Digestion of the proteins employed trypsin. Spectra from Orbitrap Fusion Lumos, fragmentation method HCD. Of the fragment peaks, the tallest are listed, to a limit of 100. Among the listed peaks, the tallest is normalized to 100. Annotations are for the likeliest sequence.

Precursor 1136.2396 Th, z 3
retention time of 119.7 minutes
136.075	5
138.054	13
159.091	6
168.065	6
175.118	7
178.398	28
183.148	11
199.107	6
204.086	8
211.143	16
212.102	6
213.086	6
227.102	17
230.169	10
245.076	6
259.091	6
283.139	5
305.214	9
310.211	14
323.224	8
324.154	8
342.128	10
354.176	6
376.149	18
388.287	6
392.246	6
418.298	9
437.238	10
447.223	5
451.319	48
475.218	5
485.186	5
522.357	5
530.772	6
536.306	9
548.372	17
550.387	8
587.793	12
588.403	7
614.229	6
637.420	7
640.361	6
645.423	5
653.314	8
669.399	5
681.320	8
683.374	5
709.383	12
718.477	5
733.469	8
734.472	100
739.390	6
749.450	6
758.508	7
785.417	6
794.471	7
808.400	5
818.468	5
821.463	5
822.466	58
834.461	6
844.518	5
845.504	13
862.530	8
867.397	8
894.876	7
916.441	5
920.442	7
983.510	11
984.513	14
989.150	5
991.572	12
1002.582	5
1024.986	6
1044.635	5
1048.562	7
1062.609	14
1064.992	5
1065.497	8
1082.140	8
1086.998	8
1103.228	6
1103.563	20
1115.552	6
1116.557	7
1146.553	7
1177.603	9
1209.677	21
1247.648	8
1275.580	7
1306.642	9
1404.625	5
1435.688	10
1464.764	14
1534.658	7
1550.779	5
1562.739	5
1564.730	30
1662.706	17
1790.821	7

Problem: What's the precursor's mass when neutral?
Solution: Neutral mass = 3 × (m/z − 1.00728) = 3405.697 Da.

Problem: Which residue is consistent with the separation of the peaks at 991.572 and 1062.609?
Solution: Delta = 71.037; match: alanine (A) (residue mass 71.037).

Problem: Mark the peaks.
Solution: internal-LP-CO at 183.148 | internal-PE-CO at 199.107 | internal-LP at 211.143 | internal-PE at 227.102 | internal-EE at 259.091 | whole tag at 305.214 | y3-H2O++ at 310.211 | internal-PEP at 324.154 | b1 at 392.246 | internal-PEPL at 437.238 | internal-VFAE at 447.223 | y1 at 451.319 | internal-PEEE at 485.186 | internal-PEPLV at 536.306 | y2 at 550.387 | internal-PEEEE at 614.229 | y3 at 637.420 | b3 at 640.361 | internal-PEPLVF at 683.374 | b4-H3PO4 at 709.383 | y4 at 734.472 | b5-H3PO4 at 822.466 | y5-H2O at 844.518 | y5-NH3 at 845.504 | y5 at 862.530 | b5 at 920.442 | y6 at 991.572 | b7-H3PO4 at 1048.562 | y7 at 1062.609 | precursor-H3PO4+++ at 1103.563 | b8-H3PO4 at 1177.603 | y8 at 1209.677 | b8 at 1275.580 | b9-H3PO4 at 1306.642 | b9 at 1404.625 | b10-H3PO4 at 1435.688 | b11-H3PO4 at 1564.730 | b11 at 1662.706 | b13-H3PO4 at 1790.821

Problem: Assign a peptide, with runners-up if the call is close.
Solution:
- [TMTpro]-STFS[Phospho]LPEEEEEPEPLVFAEQPSVK[TMTpro] - high, 90%

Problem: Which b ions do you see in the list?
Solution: b1, b3, b5, b8, b9 and b11.